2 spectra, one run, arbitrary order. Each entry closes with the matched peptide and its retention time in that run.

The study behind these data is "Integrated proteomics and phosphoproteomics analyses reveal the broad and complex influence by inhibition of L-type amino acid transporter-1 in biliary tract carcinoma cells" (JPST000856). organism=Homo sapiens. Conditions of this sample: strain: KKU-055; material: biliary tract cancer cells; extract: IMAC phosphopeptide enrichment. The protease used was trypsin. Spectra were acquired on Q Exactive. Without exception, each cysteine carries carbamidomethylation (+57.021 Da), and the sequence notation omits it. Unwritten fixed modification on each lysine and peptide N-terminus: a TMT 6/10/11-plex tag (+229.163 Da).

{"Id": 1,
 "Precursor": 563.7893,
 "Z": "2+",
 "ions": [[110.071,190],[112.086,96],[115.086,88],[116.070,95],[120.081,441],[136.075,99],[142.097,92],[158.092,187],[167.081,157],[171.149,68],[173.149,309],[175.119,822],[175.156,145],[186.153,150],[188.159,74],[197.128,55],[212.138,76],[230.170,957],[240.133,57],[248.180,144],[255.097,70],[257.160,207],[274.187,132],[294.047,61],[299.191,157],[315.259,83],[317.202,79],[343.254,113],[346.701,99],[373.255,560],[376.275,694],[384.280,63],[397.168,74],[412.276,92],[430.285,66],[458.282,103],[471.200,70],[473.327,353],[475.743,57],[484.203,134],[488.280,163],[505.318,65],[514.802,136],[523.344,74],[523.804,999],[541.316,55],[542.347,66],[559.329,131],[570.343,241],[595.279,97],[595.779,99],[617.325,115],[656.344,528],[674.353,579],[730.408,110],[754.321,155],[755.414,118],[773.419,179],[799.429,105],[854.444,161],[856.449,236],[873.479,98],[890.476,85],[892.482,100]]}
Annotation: R-NH3 immonium (112.086), y(1)-NH3 (158.092), y(1) (175.119), cleaved tag (230.170), y(2)-NH3 (257.160), y(2) (274.187), y(3) (373.255), b(1) (397.168), b(2)-H3PO4 (412.276), y(4) (488.280), precursor-H3PO4++ (514.802), b(3)-H3PO4 (541.316), y(5) (617.325), b(4)-H3PO4 (656.344), y(6) (730.408), b(4) (754.321), b(5)-H3PO4 (755.414)
Candidates:
- S(+79.97)LEDVVR 0.99
Retention time: 62.5 min

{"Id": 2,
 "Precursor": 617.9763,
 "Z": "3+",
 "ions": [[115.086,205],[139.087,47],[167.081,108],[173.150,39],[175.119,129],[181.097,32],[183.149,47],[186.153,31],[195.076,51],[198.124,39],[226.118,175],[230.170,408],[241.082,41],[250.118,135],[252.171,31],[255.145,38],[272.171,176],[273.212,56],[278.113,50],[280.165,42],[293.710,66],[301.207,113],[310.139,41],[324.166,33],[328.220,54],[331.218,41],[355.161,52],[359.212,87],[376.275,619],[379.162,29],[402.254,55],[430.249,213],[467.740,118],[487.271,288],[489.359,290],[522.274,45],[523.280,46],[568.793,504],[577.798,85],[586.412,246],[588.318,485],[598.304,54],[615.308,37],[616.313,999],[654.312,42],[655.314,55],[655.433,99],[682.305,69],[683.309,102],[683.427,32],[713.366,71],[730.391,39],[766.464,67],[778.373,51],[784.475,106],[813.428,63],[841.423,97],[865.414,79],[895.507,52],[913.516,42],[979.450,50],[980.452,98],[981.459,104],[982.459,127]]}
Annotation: internal PQ-CO (198.124), internal PQ (226.118), cleaved tag (230.170), a(1) (273.212), y(3)++ (293.710), b(1) (301.207), y(4)-H3PO4++ (328.220), internal EPQ (355.161), y(1) (376.275), a(2) (402.254), b(2) (430.249), b(3) (487.271), y(2) (489.359), y(3) (586.412), a(4) (588.318), b(4)-H2O (598.304), b(4) (616.313), y(4)-H3PO4 (655.433), b(5) (713.366), y(5)-H3PO4 (784.475), a(6) (813.428), b(6) (841.423), y(6)-H3PO4 (913.516)
Candidates:
- AEGEPQEES(+79.97)PLK 0.99
Retention time: 53.6 min